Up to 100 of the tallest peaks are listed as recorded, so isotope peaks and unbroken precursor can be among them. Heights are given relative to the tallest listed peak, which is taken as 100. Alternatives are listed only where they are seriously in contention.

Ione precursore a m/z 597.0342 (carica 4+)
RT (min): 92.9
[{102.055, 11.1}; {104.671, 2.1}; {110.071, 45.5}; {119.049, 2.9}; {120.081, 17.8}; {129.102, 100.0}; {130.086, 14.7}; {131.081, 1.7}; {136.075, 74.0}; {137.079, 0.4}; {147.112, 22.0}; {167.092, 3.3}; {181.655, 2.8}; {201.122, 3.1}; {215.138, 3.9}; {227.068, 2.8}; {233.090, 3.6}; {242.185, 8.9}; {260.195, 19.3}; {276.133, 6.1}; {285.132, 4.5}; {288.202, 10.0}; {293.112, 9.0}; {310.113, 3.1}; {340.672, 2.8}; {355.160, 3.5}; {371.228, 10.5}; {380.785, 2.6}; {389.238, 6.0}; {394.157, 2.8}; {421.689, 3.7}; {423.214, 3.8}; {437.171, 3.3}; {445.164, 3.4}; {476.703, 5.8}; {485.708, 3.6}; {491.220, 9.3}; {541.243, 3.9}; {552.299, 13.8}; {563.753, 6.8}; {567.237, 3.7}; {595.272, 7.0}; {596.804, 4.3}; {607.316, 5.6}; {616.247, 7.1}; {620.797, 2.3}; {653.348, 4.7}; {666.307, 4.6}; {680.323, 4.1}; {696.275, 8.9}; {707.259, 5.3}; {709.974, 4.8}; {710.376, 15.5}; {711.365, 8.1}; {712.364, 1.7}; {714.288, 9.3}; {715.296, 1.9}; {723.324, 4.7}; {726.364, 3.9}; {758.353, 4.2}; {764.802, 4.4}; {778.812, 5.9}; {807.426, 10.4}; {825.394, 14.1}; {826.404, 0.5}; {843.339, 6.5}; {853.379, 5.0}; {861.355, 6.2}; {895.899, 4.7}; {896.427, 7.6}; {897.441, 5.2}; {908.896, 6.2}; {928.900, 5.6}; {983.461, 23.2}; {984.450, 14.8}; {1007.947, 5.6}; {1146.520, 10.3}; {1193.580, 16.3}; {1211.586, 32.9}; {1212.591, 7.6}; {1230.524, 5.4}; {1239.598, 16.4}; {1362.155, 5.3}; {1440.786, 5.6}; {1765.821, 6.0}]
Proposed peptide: LKEN(deam)GHFQFHYSADGTYELK
Reliability: 95%
Modifications: deamidation on N4 | Calculated monoisotopic mass: 2384.1073 Da | Error: +0.2 ppm | Share of listed intensity explained: 66% | Protein: Titin (Ttn, A2ASS6) | Precursor neutral mass: 2384.108 Da
Fragment matches:
102.06 → immonium E
110.07 → immonium H
120.08 → immonium F
129.10 → y1-18
130.09 → y1-17
136.08 → immonium Y
137.08 → immonium Y+i
147.11 → y1
242.19 → b2
260.20 → y2
276.13 → internal-FQ
285.13 → internal-HF
293.11 → internal-YE
310.11 → internal-N(deam)GH
340.67 → b6^2
371.23 → b3
389.24 → y3
394.16 → internal-TYE
552.30 → y4
653.35 → y5
666.31 → b17^3
680.32 → b6
710.38 → y6
825.39 → y7
826.40 → y7+i
853.38 → y14^2
896.43 → y8
908.90 → b16-17^2
983.46 → y9
1007.95 → y17^2
1146.52 → y10
1211.59 → a10
1212.59 → a10+i
1239.60 → b10

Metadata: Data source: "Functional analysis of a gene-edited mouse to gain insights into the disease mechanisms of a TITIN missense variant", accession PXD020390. Sample source (organism): Mus musculus. Experimental condition: material: heart. The peptides come from proteins digested with trypsin. The mass spectrometer was Q Exactive.